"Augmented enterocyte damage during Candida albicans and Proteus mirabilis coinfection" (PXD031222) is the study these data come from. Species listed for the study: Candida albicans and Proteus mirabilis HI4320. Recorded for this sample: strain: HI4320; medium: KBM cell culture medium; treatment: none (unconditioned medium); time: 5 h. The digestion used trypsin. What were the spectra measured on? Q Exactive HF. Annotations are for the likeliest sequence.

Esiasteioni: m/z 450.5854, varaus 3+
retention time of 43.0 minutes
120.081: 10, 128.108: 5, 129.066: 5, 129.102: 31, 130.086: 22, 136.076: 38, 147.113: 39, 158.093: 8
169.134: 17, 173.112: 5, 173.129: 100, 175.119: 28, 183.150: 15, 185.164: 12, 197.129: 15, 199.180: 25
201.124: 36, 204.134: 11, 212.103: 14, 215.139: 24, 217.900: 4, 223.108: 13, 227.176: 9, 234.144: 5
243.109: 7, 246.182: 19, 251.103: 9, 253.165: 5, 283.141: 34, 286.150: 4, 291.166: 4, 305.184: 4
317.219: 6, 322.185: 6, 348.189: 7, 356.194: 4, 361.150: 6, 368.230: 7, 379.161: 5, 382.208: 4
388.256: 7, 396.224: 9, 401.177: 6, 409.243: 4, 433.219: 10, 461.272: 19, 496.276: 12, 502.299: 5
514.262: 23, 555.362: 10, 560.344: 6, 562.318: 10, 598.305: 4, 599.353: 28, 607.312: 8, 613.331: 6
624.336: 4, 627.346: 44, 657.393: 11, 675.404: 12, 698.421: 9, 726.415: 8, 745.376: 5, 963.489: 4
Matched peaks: 147.113 y1 +K, 246.182 y2 +V, 409.243 y3 +Y, 496.276 y4 +S, 624.336 y5 +Q, 227.176 b2 +IL, 627.346 b5 +RED, 726.415 b6 +V, 129.102 y1-H2O, 130.086 y1-NH3, 607.312 y5-NH3, 199.180 a2, 599.353 a5, 698.421 a6, 361.150 internal QSY-H2O, 379.161 internal QSY, 401.177 internal RED, 514.262 internal LRED, 136.076 immonium Y
Assignment: ILREDVQSYVK
Conf.: 99%
Modified residues: none; Cleavages seen: 7 of 10; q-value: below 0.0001; From protein: Acetyltransferase component of pyruvate dehydrogenase complex (aceF, B4F0Y7); Protein positions: 347-357; Protein's organism: Proteus mirabilis; Neutral mass: 1348.734 Da; Residues the ladder does not order: R3-D5
Likely also present: ILITGVASK, 2+, precursor 451.29. Ions: 234.144 y2, 305.184 y3, 461.272 y5, 562.318 y6, 675.404 y7